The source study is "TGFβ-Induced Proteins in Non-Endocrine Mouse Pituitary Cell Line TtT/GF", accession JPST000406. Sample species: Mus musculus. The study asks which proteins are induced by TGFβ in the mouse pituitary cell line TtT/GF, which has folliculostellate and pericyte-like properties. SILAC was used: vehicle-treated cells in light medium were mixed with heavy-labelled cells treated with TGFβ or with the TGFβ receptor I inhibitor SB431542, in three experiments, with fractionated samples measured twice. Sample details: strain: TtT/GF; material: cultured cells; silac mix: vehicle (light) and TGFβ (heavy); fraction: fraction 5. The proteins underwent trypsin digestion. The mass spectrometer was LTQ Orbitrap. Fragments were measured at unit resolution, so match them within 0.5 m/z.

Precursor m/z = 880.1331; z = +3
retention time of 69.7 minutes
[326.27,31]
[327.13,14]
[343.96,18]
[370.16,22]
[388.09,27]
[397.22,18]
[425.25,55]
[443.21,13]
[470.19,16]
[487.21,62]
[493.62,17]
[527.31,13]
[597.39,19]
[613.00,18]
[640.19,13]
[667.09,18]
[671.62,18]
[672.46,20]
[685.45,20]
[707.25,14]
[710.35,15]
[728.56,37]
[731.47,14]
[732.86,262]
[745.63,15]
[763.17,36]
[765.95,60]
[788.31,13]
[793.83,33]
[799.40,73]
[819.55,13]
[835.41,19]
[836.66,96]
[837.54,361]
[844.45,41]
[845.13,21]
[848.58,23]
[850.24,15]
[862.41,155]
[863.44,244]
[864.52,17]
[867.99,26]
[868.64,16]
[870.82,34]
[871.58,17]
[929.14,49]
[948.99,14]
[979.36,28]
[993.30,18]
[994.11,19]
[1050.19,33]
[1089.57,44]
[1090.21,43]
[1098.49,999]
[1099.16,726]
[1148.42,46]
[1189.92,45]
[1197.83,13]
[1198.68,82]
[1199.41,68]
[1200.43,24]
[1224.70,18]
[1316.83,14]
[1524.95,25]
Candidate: LETVPLEC[Carbamidomethyl]GDYHPLK[Label:13C(6)]PITVTESK[Label:13C(6)]
Reliability: 0.99
Theoretical neutral mass: 2637.3763 Da | Precursor error: +0.5 ppm | Cleavages seen: 5 of 22 | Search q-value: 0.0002 | Protein match: VPS35 endosomal protein-sorting factor-like (Vps35l, Q8BWQ6) | Taxon: Mus musculus
Peak assignments:
  1098.49 y19^2
  732.86 y19^3
  863.44 y8-NH3
  862.41 y8-H2O
  836.66 y22-H2O^3
  1198.68 y21^2
  765.95 y20^3
  425.25 b4-H2O
  1148.42 y20^2
  1089.57 y19-H2O^2
  763.17 y13^2
  1050.19 y18^2
  326.27 b3-H2O
  1524.95 y13
  672.46 y12-H2O^2
  864.52 y8-NH3 isotope